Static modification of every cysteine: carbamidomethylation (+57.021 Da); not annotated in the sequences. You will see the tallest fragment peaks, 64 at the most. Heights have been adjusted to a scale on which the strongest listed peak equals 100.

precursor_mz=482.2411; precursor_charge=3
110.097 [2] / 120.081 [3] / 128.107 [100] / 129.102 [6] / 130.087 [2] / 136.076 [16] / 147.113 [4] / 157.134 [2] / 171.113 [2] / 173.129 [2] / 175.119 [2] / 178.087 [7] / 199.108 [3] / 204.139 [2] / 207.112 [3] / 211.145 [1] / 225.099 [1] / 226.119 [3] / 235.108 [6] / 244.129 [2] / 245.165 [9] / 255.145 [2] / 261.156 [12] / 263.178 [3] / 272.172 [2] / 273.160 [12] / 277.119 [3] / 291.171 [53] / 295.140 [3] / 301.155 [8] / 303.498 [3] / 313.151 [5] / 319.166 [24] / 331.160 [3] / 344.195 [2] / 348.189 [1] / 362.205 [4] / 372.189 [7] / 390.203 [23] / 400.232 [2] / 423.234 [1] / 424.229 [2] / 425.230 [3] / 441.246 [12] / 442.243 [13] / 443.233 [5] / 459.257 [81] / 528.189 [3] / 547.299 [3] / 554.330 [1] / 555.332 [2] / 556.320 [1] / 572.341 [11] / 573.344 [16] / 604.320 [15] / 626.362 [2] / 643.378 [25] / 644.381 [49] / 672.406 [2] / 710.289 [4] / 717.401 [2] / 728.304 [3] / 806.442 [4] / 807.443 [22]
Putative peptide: SHDGMLSIGFQPR
Probability correct: 99%
Modified residues: none
Molecular formula: C62H97N19O19S
Calculated monoisotopic mass: 1443.6929 Da
Intensity explained: 7%
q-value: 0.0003
From protein: Gfo/Idh/MocA family oxidoreductase (KB449_20855, A0ABT6TKQ2)
Residues: 117-129
Order not fixed by the main ion series: S1-H2, D3-M5, L6-S7
Assigned peaks: 175.119 = y1; 272.172 = y2; 400.232 = y3; 547.299 = y4; 604.320 = y5; 717.401 = y6; 225.099 = b2; 528.189 = b5; 728.304 = b7; 255.145 = y2-NH3; 710.289 = b7-H2O; 120.081 = Imm-F

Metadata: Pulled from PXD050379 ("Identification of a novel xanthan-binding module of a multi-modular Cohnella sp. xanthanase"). This one is from Cohnella sp. Culture supernatants in LDS buffer, short NuPAGE run, in-gel trypsin digestion; nanoLC C18 110 min gradient on Q Exactive HF-X, positive DDA HCD; MaxQuant LFQ. The sample: strain: 56 VKM B-36720; genome: JAZDQE000000000; material: culture supernatant (secretome); extract: in-gel tryptic digest. Proteins were subjected to digestion with trypsin. Which fragmentation method? HCD.